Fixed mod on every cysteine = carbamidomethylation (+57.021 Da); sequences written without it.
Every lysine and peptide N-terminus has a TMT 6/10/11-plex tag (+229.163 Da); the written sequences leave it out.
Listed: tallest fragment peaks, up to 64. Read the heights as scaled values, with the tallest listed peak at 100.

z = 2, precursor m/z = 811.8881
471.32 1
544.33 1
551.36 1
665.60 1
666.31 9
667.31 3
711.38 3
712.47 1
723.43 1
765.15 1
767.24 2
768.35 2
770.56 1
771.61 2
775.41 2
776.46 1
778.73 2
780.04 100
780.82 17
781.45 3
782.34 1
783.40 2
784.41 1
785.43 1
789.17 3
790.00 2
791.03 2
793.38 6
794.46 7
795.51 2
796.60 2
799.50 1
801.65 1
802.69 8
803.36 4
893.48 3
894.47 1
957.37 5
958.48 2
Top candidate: SAYDSM[+15.9949]SVQFSR (90%)
Elemental formula: C66[13C]4H108N17[15N]O24S
Theoretical neutral mass: 1621.7609 Da
Precursor mass error: +0.5 ppm
Share of listed intensity explained: 9%
Cleavages seen: 1 of 11
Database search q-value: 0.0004
Protein match: Elongator protein 3/MiaB/NifB (Synpcc7942_1621, Q31MR8)
Protein positions: 165-176
Species: Synechococcus elongatus
Precursor neutral mass: 1621.762 Da
Order taken from the database: S1-D4, S5-R12
Peak labels:
- b4, 666.31
- b4 isotope, 667.31
- y8, 957.37
- y8 isotope, 958.48

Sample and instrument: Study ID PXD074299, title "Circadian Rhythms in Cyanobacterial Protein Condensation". The sample is from Synechococcus elongatus PCC 7942 = FACHB-805. Pellet and supernatant proteins chloroform-methanol extracted, trypsin digested, TMT labelled and fractionated; nano C18 Reprosil column, 180 min ACN gradient, Orbitrap Fusion Lumos DDA top20 HCD. Experimental condition: strain: PCC 7942; time: dawn; extract: soluble supernatant fraction. Digestion was done with trypsin. The fragmentation method was CID, and the measurements were made on Orbitrap Fusion Lumos. Fragment masses are of low resolution, good to about 0.5 m/z.